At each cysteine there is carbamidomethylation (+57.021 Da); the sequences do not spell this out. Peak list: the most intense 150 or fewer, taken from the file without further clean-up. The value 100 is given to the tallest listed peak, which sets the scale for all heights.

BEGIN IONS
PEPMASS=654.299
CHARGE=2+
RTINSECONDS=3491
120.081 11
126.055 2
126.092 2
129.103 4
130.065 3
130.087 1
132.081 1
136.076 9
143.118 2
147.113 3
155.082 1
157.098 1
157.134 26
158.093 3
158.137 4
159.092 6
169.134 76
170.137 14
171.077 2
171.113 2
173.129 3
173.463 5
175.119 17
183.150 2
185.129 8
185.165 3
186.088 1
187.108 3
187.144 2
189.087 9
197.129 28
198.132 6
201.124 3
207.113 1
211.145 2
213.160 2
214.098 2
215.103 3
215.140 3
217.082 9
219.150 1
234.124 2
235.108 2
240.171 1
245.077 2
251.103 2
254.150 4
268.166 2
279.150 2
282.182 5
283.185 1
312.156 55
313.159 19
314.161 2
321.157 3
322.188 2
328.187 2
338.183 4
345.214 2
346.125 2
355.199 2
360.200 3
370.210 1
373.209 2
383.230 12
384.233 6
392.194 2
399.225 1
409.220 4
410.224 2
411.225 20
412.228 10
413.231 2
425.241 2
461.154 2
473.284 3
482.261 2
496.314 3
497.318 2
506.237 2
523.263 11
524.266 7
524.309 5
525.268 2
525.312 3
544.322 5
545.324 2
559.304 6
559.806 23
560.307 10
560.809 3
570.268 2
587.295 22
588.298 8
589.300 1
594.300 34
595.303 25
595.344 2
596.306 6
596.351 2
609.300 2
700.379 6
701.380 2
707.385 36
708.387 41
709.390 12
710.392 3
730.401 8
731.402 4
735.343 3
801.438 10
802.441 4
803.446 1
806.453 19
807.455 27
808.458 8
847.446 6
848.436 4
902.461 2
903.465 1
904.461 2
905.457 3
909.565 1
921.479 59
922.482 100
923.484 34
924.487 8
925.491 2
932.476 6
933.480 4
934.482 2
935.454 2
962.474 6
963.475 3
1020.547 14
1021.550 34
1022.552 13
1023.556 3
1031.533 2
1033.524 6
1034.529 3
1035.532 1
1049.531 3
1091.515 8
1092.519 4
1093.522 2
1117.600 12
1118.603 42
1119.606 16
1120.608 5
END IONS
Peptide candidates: {"SEEDFLPWER": "probable, 90%"}
Elemental formula: C59H82N14O20
Calculated mass: 1306.5830 Da
Explained intensity: 10%
Bond coverage: 6 of 9
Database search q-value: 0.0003
Observed mass: 1306.583 Da
Peak annotations: 587.295: y(4); 175.119: y(1); 120.081: imm. F; 189.087: a(2); 217.082: b(2); 1091.515: y(8); 588.298: y(4) isotope; 159.092: imm. W; 847.446: y(6); 700.379: y(5); 962.474: y(7); 1092.519: y(8) isotope; 963.475: y(7) isotope; 158.093: y(1)-NH3; 570.268: y(4)-NH3; 1093.522: y(8) 2nd isotope; 461.154: b(4); 701.380: y(5) isotope; 346.125: b(3); 589.300: y(4) 2nd isotope

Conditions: The sample: organism: mouse gut microbiome with Escherichia coli spike-in; material: feces peptides spiked with E. coli peptides; treatment: 13C-labeled E. coli peptide spike-in; dose: 2 atom% 13C. Cleaved with trypsin. The instrument in this experiment was Orbitrap Fusion; ions were fragmented by HCD.